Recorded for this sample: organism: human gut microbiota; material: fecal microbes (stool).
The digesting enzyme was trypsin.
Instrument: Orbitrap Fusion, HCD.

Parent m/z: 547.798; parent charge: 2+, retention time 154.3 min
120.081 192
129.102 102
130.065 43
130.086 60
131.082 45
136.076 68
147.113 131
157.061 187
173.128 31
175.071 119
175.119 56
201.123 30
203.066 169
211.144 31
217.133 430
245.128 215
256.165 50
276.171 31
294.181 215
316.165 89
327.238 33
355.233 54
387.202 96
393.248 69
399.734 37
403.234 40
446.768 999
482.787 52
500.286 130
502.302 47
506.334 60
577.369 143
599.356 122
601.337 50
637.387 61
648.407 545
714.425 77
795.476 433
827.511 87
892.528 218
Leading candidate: SDPFAALVFK
ID confidence: 99%
Modifications: none
Formula: C53H79N11O14
Matched intensity: 83%
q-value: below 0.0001
Measured neutral mass: 1093.581 Da
Residues the ladder does not order: S1-D2
Fragment matches: imm F (120.081), y1-H2O (129.102), y1-NH3 (130.086), y1 (147.113), a2 (175.071), b2 (203.066), PF-CO internal (217.133), PF internal (245.128), AAL internal (256.165), y2-H2O (276.171), y2 (294.181), PFA internal (316.165), AALV internal (355.233), PFAA internal (387.202), y3 (393.248), FAAL internal (403.234), y8^2 (446.768), PFAAL internal (500.286), y4 (506.334), y5 (577.369), PFAALV internal (599.356), y6 (648.407), y7 (795.476), y8 (892.528)